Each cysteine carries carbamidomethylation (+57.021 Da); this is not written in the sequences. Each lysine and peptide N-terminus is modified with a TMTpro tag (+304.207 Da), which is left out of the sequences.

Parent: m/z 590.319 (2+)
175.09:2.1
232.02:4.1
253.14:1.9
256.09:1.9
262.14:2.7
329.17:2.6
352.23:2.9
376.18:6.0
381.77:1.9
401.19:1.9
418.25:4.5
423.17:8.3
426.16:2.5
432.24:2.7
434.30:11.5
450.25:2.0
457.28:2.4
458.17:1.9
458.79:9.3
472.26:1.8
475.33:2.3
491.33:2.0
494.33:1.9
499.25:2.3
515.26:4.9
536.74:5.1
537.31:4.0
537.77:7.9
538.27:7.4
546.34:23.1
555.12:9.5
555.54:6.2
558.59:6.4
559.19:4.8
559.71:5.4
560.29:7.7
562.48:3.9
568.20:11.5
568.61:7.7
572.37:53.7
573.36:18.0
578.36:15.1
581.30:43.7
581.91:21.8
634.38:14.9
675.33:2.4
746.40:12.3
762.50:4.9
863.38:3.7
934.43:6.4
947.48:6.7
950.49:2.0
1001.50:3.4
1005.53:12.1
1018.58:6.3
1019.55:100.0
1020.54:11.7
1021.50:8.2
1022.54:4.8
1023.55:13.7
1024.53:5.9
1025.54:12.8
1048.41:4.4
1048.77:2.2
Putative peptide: EAEQTAAR
Certainty: 99%
Molecular formula: C42[13C]7H83N13[15N]2O18 | Cleavages seen: 7 of 7 | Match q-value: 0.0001 | Protein match: Uncharacterized protein (KY5_0716, A0A291Q2N8) | Location: 925-932 | Protein's organism: Streptomyces formicae | Neutral mass: 1178.623 Da
Peak assignments:
175.09 y(1)
418.25 y(4)
546.34 y(5)
675.33 y(6)
746.40 y(7)
434.30 b(1)
634.38 b(3)
762.50 b(4)
863.38 b(5)
934.43 b(6)
1005.53 b(7)
581.30 precursor-H2O²⁺

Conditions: The analysed material came from Streptomyces formicae. Sample conditions: material: whole-cell biomass; medium: SFM agar; time: 5 days growth. The peptides come from proteins digested with trypsin. Mass spectrometer Orbitrap Eclipse, fragmentation CID. Fragments were measured at unit resolution, so match them within 0.5 m/z.